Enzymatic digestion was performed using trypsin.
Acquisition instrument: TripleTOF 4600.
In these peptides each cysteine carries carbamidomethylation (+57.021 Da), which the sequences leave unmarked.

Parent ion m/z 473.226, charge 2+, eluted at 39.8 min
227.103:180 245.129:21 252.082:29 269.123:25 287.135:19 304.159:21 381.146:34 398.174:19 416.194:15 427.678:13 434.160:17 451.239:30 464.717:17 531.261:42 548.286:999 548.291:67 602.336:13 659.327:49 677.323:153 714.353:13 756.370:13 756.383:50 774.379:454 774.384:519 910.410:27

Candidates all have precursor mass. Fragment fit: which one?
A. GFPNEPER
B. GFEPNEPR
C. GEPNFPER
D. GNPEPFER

The answer is D. Counting the matched b and y ions gives 2 for A, 0 for B, 3 for C and 6 for D.

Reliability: very high
What each peak is: int(PE) 227.103; int(PF) 245.129; b3 269.123; y2-NH3 287.135; y2 304.159; b4-NH3 381.146; b4 398.174; precursor-NH3++ 464.717; y4-NH3 531.261; y4 548.286; y5-H2O 659.327; y5 677.323; y6-H2O 756.370; y6 774.379